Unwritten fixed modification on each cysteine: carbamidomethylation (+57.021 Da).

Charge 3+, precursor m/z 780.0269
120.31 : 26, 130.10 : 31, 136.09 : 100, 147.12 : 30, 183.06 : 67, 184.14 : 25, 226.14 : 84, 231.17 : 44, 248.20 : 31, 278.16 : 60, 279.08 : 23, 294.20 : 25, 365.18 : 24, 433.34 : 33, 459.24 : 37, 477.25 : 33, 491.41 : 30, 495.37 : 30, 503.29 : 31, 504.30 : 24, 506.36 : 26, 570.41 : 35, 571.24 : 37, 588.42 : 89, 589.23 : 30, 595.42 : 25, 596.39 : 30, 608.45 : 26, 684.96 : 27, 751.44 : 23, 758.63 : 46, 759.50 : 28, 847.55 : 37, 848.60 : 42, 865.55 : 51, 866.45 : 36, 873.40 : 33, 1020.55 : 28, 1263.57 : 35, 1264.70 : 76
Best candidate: QFSPQYNPLGADFDYTEAFK (confidence 0.99)
Modifications: none | Molecular formula: C109H148N24O34 | Monoisotopic mass: 2337.0590 Da | Explained intensity: 45% | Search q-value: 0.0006 | Protein match: Catalase-peroxidase (katG, A0A8H5ENG7) | Species: Fusarium oxysporum | Order not fixed by the main ion series: Q1-Q5, P8-L9, G10-D12, T16-E17
Peak assignments: {"120.31": "F immonium", "136.09": "Y immonium", "147.12": "y1", "248.20": "a2", "294.20": "y2", "365.18": "y3", "570.41": "b5-H2O", "588.42": "b5", "589.23": "b5 13C", "595.42": "y5", "751.44": "b6", "758.63": "y6", "759.50": "y6 13C", "865.55": "b7", "866.45": "b7 13C", "873.40": "y7", "1020.55": "y8", "1263.57": "y11"}

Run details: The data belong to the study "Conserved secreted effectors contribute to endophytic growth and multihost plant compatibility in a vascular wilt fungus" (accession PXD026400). The biological material was derived from Fusarium oxysporum f. sp. lycopersici 4287. Experimental condition: strain: 4287; extract: secreted proteins, 3 kDa cutoff concentrate, in-gel trypsin digest. Protease used: trypsin. Measurements were performed with LTQ Orbitrap Elite as the instrument. MS2 resolution: low (0.5 m/z tolerance).